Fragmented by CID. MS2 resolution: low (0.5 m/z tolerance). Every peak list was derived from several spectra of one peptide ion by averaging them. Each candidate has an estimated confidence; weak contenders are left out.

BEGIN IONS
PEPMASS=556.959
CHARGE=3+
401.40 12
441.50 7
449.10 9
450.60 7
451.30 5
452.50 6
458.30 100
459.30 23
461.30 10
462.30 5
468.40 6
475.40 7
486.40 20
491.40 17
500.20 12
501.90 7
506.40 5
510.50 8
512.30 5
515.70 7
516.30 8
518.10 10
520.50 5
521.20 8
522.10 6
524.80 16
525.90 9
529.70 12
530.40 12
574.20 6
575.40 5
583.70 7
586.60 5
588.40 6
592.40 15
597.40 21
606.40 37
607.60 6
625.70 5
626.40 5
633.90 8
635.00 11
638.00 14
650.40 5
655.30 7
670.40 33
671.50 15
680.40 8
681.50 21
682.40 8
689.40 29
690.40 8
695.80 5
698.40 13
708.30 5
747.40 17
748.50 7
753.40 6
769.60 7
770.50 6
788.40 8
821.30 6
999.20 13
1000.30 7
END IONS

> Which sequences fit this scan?
YKDSGSDM(+15.99)VLVGLLR (99%)

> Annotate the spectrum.
401.40 y3; 458.30 y4; 670.40 y6; 769.60 y7; 516.30 y9²⁺; 588.40 y11²⁺; 689.40 y13²⁺; 999.20 b9; 500.20 b9²⁺; 606.40 b11²⁺; 635.00 b12²⁺; 491.40 b9-H2O²⁺; 597.40 b11-H2O²⁺; 459.30 y4 isotope; 671.50 y6 isotope; 1000.30 b9 isotope